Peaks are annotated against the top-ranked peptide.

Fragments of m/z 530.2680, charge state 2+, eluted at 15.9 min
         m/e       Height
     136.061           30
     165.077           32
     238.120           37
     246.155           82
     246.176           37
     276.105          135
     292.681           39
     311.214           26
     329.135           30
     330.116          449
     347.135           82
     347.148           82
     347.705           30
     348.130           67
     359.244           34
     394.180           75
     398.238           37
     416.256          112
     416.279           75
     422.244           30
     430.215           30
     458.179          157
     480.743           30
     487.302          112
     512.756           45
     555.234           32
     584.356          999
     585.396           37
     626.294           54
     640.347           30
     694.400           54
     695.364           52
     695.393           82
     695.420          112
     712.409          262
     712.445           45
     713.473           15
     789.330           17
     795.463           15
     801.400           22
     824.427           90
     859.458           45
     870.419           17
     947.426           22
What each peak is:
y2+ +AR: 246.16
y3+ +I: 359.24
y4+ +G: 416.26
y5+ +A: 487.30
y6+ +P: 584.36
y6++: 292.68
y7+ +Q: 712.41
y8+ +M[Oxidation]: 859.46
y8++: 430.22
b3+ +EAM[Oxidation]: 348.13
y7-NH3+: 695.39
y8-CH4SO+: 795.46
b3-H2O+: 330.12
b4-H2O+: 458.18
b5-H2O+: 555.23
internal M[Oxidation]Q: 276.11
internal AM[Oxidation]Q: 347.14
Peptide matches:
- EAM[Oxidation]QPAGIAR - 0.99
Modifications: oxidation on M3 | Monoisotopic mass: 1058.5179 Da | Intensity explained: 70% | Cleavages seen: 7 of 9 | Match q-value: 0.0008 | Measured neutral mass: 1058.521 Da

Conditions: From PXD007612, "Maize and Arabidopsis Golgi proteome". Organisms in this study: Arabidopsis thaliana and Zea mays. The protein sample was treated with trypsin for digestion. The spectra were recorded on TripleTOF 5600.